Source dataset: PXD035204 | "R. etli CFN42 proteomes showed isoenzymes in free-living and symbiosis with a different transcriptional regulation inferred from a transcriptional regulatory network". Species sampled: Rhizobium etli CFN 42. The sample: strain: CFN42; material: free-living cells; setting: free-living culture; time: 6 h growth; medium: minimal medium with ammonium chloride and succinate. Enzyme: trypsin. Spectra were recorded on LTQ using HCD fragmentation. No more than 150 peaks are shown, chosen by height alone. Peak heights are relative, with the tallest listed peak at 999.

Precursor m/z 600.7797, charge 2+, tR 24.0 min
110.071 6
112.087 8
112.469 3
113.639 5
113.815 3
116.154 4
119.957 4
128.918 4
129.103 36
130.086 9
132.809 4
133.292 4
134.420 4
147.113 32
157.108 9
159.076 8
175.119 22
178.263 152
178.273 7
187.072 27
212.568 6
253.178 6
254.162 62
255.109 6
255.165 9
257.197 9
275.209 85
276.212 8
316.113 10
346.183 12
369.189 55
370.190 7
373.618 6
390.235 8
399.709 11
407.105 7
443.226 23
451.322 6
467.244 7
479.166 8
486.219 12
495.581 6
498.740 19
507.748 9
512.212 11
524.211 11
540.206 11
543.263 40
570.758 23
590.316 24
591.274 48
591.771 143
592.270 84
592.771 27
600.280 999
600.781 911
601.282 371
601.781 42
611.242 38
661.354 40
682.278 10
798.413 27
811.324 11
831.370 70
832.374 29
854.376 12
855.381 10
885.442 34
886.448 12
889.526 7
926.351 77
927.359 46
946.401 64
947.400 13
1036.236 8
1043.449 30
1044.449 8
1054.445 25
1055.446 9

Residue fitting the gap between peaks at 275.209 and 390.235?
Here the gap is 115.026, a match for aspartate (D) with its residue mass of 115.027.

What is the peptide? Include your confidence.
DAESHAAEDKK [99%]

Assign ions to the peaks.
147.113 -> y1, 275.209 -> y2, 390.235 -> y3, 590.316 -> y5, 661.354 -> y6, 798.413 -> y7, 399.709 -> y7^2, 885.442 -> y8, 443.226 -> y8^2, 507.748 -> y9^2, 543.263 -> y10^2, 187.072 -> b2, 316.113 -> b3, 540.206 -> b5, 611.242 -> b6, 682.278 -> b7, 811.324 -> b8, 926.351 -> b9, 1054.445 -> b10, 129.103 -> y1-H2O, 130.086 -> y1-NH3, 257.197 -> y2-H2O, 498.740 -> y9-H2O^2, 159.076 -> a2, 512.212 -> a5, 591.771 -> p-H2O^2, 600.781 -> p^2, 110.071 -> imm. H, 276.212 -> y2+i, 592.270 -> p-H2O^2+i, 592.771 -> p-H2O^2+2i, 601.282 -> p^2+i, 601.781 -> p^2+2i, 886.448 -> y8+i, 927.359 -> b9+i, 1055.446 -> b10+i
Another precursor seems to contribute: RPNGGEGGEGNR (2+), giving 175.119 -> y1, 254.162 -> b2, 346.183 -> y3, 854.376 -> b9, 946.401 -> y10, 1043.449 -> y11